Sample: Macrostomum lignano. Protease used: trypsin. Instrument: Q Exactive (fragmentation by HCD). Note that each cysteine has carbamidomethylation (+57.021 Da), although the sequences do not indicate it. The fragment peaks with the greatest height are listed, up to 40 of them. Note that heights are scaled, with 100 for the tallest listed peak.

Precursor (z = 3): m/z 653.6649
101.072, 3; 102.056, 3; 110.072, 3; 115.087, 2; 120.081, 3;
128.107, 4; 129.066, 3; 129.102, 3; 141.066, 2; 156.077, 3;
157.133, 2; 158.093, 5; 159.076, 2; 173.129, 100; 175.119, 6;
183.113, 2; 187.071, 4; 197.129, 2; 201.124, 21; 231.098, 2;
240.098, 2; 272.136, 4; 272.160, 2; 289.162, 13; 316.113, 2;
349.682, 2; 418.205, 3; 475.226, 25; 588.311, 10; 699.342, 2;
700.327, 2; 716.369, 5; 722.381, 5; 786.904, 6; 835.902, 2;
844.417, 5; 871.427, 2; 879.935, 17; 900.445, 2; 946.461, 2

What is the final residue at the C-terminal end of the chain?
Arginine (R)

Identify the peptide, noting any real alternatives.
  SLADEIRDLTEQLGEGGR | almost certain

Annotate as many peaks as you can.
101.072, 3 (imm(Q)); 102.056, 3 (imm(E)); 110.072, 3 (?); 115.087, 2 (?); 120.081, 3 (?);
128.107, 4 (?); 129.066, 3 (?); 129.102, 3 (?); 141.066, 2 (?); 156.077, 3 (?);
157.133, 2 (?); 158.093, 5 (y(1)-NH3); 159.076, 2 (internal-AD-CO); 173.129, 100 (a(2)); 175.119, 6 (y(1));
183.113, 2 (b(2)-H2O); 187.071, 4 (internal-AD); 197.129, 2 (?); 201.124, 21 (b(2)); 231.098, 2 (internal-TE);
240.098, 2 (?); 272.136, 4 (y(3)-NH3); 272.160, 2 (b(3)); 289.162, 13 (y(3)); 316.113, 2 (internal-ADE);
349.682, 2 (y(7)-H2O 2+); 418.205, 3 (y(4)); 475.226, 25 (y(5)); 588.311, 10 (y(6)); 699.342, 2 (y(7)-NH3);
700.327, 2 (?); 716.369, 5 (y(7)); 722.381, 5 (y(13) 2+); 786.904, 6 (y(14) 2+); 835.902, 2 (?);
844.417, 5 (y(15) 2+); 871.427, 2 (y(16)-NH3 2+); 879.935, 17 (y(16) 2+); 900.445, 2 (b(8)); 946.461, 2 (y(9))

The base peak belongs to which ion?
The peak at m/z 173.129 is a(2): the first 2 residues (SL), charge 1+, minus CO.

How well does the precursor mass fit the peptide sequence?
The deviation from the calculated m/z of 653.6641 is +1.2 ppm.